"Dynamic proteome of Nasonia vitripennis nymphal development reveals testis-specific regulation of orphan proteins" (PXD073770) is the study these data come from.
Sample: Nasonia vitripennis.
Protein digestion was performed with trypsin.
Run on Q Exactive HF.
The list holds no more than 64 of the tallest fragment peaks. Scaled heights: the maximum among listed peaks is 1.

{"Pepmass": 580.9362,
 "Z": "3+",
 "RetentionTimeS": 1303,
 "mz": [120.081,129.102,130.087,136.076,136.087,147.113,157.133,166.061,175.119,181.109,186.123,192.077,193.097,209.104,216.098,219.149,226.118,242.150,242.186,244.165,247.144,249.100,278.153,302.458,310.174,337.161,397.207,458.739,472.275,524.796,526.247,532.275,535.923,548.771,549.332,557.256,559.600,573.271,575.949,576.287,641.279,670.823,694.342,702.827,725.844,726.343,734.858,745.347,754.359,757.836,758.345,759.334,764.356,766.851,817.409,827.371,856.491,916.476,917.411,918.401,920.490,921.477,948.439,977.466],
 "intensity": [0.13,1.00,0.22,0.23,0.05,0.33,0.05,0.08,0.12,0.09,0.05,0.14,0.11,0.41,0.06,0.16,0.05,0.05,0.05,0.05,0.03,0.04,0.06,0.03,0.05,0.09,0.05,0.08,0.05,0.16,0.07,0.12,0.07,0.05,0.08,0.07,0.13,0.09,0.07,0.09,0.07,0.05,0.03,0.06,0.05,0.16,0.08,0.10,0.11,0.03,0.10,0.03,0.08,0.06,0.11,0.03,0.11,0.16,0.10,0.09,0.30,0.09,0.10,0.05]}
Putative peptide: AHQLM[Oxidation]M[Oxidation]DKLDESYK
Confidence: 99%
Not ruled out: n/a
Modifications: oxidation on M5 and oxidation on M6; Monoisotopic mass: 1739.7859 Da; Matched intensity: 46%; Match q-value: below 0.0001; Neutral mass: 1739.787 Da; Order taken from the database: L4-K8
Peak assignments: {"y(1)": 147.113, "y(2)": 310.174, "y(3)": 397.207, "y(4)": 526.247, "y(5)": 641.279, "y(6)": 754.359, "y(11)++": 702.827, "y(12)++": 766.851, "y(13)+++": 557.256, "b(2)": 209.104, "b(3)": 337.161, "y(1)-H2O": 129.102, "y(1)-NH3": 130.087, "y(11)-CH4SO++": 670.823, "y(12)-H2O++": 757.836, "y(12)-NH3++": 758.345, "a(2)": 181.109, "prec-CH4SO+++": 559.600, "imm(Y)": 136.076}